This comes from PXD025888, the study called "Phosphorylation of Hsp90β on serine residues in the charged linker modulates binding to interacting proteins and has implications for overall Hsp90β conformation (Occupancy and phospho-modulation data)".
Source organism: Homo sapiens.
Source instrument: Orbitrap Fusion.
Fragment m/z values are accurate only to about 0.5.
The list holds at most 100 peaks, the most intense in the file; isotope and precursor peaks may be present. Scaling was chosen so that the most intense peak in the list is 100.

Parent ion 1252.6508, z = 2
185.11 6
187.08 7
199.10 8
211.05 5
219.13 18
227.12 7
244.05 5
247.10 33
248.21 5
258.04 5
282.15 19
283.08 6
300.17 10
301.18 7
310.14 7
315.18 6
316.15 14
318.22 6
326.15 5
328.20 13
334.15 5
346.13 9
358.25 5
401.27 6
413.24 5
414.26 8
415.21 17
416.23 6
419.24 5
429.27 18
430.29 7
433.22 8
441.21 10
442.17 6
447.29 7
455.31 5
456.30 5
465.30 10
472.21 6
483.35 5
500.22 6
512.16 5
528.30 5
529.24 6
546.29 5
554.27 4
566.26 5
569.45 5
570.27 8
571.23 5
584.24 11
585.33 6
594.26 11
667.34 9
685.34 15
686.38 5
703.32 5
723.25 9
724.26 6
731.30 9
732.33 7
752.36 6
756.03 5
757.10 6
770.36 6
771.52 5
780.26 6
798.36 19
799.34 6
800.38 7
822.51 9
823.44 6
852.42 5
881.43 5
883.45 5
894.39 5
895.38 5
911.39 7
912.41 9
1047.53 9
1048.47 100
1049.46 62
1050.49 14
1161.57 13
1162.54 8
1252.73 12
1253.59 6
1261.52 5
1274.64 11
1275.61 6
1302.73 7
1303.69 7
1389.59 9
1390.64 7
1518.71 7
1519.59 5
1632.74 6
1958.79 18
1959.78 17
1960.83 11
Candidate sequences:
1. VFVSLPTELEDLIPEVEEFYK[+8.0142] - 99%
Precursor error: +0.2 ppm
Explained intensity: 47%
Cleavages seen: 13 of 20
Taxon: Homo sapiens
Precursor neutral mass: 2503.287 Da
Peak annotations: 219.13 is a2; 247.10 is b2; 300.17 is y2-H2O; 328.20 is b3-H2O; 346.13 is b3; 415.21 is b4-H2O; 416.23 is b4-H2O 13C; 433.22 is b4; 447.29 is y3-H2O; 465.30 is y3; 528.30 is b5-H2O; 529.24 is b5-NH3; 546.29 is b5; 594.26 is y4; 723.25 is y5; 822.51 is y6; 823.44 is y6 13C; 1048.47 is y8; 1049.46 is y8 13C; 1161.57 is y9; 1162.54 is y9 13C; 1274.64 is y10; 1275.61 is y10 13C; 1389.59 is y11; 1390.64 is y11 13C; 1518.71 is y12; 1519.59 is y12 13C; 1958.79 is y16; 1959.78 is y16 13C